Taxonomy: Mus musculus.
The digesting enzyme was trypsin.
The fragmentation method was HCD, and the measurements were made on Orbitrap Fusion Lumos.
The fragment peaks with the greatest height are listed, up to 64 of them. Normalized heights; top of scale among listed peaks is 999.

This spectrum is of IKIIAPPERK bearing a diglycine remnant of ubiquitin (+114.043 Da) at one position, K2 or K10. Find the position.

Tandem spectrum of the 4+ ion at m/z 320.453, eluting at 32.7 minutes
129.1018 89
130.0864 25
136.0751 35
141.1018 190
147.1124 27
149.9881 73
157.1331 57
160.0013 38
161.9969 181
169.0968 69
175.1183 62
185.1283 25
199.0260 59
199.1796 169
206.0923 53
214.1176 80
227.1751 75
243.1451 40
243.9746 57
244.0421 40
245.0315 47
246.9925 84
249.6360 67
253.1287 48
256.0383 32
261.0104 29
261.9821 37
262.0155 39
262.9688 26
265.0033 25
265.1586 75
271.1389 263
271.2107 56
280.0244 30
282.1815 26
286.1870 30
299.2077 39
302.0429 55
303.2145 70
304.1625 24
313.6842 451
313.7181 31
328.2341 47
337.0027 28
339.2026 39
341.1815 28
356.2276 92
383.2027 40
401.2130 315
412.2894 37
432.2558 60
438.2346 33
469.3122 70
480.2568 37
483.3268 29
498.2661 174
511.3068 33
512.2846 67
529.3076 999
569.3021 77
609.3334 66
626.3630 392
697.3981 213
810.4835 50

K2 is the site: IK[+114.0429]IIAPPERK. Evidence: y5++ at 313.6842, y4+ at 529.3076 and y5+ at 626.3630. Fits K2. Does not fit K10.

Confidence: near certain, 99%
Labelled peaks: 129.10 y1-H2O+ | 130.09 y1-NH3+ | 141.10 int AP-CO | 147.11 y1+ | 157.13 int IA-CO | 169.10 int AP | 185.13 int IA | 199.18 int II-CO | 227.18 int II | 265.16 y4++ | 282.18 int IAP | 286.19 y2-NH3+ | 303.21 y2+ | 313.68 y5++ | 328.23 a2+ | 339.20 b2-NH3+ | 356.23 b2+ | 383.20 int PER | 432.26 y3+ | 469.31 b3+ | 480.26 int PPER | 512.28 y4-NH3+ | 529.31 y4+ | 609.33 y5-NH3+ | 626.36 y5+ | 697.40 y6+ | 810.48 y7+